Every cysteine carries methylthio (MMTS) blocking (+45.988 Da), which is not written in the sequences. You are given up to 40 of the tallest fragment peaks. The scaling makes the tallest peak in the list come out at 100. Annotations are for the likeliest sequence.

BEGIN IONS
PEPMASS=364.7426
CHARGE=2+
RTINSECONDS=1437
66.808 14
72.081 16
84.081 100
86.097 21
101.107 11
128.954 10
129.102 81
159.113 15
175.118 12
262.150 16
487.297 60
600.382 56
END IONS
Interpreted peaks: 84.081 is imm(K-NH3), 487.297 is y5+, 600.382 is y6+, 86.097 is imm(L/I), 72.081 is imm(V), 175.118 is y1+, 101.107 is a1+
Possible identities:
  KLAAAVR: near certain, 98%
Formula: C32H61N11O8
Cleavages seen: 3 of 6
From protein: Phospho-2-dehydro-3-deoxyheptonate aldolase, tyrosine-inhibited (ARO4, P32449)
Species: Saccharomyces cerevisiae
Precursor neutral mass: 727.471 Da

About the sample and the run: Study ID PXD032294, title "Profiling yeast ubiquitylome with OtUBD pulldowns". The biological material was derived from Saccharomyces cerevisiae. Sample conditions: material: whole cell lysate, affinity pulldown eluate; medium: YPD; time: mid-exponential phase. Proteolysis was carried out with trypsin. The mass spectrometer used for acquisition was Q Exactive.